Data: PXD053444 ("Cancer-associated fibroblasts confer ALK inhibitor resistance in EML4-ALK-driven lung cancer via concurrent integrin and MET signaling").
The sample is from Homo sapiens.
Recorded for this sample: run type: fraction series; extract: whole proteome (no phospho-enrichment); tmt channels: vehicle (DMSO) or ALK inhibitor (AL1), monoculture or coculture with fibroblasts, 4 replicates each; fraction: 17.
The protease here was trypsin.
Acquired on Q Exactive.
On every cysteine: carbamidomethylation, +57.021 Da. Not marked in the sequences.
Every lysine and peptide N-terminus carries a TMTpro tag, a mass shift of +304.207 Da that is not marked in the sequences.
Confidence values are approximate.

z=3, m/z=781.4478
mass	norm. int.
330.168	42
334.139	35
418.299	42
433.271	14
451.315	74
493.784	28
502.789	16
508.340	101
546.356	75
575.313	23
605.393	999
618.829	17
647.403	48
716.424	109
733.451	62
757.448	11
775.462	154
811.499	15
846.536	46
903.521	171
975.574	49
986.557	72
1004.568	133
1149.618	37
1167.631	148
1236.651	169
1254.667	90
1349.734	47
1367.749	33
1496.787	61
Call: LQTQQTYSIELQPGK
ID confidence: 99%
Error: +3.3 ppm
Share of listed intensity explained: 95%
Protein: Beta-mannosidase (MANBA, O00462)
Position in protein: 258-272
Observed mass: 2341.322 Da
Residues whose order the peaks leave open: none
Peak identities:
330.17,internal SIE
418.30,b1
451.32,y1
508.34,y2
546.36,b2
605.39,y3
647.40,b3
716.42,y4-NH3
733.45,y4
757.45,b4-H2O
775.46,b4
846.54,y5
903.52,b5
975.57,y6
986.56,b6-H2O
1004.57,b6
1149.62,b7-H2O
1167.63,b7
1236.65,b8-H2O
1254.67,b8
1349.73,b9-H2O
1367.75,b9
1496.79,b10